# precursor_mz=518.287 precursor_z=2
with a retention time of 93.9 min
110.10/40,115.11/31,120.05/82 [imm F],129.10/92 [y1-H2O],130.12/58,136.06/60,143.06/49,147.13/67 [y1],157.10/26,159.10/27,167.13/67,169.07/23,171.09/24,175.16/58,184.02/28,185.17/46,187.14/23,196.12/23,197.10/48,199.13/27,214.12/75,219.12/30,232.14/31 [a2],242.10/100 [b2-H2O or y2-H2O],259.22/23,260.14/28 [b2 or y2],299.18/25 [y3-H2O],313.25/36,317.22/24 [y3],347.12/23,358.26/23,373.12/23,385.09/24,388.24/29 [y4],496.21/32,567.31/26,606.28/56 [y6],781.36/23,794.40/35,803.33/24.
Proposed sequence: QMAVAFAGLK (0.98)
Modified residues: none | Bond coverage: 4 of 9 | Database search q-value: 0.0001 | From protein: Pyridoxal phosphate homeostasis protein (yggS, P67082) | Order taken from the database: Q1-V4, A5-F6, G8-L9

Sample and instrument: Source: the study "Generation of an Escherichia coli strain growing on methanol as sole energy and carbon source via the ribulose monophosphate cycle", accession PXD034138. Source organism: Escherichia coli. Recorded for this sample: material: cells. Digested with trypsin. Instrument used: Orbitrap Fusion Lumos. The fragment scans are low resolution (about ±0.5 m/z).